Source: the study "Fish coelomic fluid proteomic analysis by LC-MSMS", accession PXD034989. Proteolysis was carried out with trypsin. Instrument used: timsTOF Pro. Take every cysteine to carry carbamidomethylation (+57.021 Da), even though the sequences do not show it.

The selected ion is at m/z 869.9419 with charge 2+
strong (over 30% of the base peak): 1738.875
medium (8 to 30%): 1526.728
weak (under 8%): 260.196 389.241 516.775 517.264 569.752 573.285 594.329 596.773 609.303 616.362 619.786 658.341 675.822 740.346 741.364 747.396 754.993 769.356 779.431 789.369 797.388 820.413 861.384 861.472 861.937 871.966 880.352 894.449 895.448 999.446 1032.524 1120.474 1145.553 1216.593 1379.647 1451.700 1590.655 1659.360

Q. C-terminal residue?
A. Residue: lysine (K).

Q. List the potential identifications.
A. VIFYANHDYNLEIK
Posterior probability: 0.99

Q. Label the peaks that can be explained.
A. 260.196 y(2) | 389.241 y(3) | 573.285 y(9)²⁺ | 594.329 b(5) | 616.362 y(5) | 675.822 b(11)²⁺ | 740.346 b(12)²⁺ | 779.431 y(6) | 820.413 y(13)²⁺ | 894.449 y(7) | 1145.553 y(9) | 1216.593 y(10) | 1379.647 y(11) | 1526.728 y(12) | 1738.875 precursor

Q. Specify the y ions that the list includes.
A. y2, y3, y5, y6, y7, y9, y10, y11, y12 and y13.

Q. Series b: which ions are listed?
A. b5, b11 and b12.

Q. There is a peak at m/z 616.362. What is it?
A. m/z 616.362 is identified as y(5), representing the last 5 residues (NLEIK), charge 1+.

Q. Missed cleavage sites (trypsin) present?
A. No missed cleavages.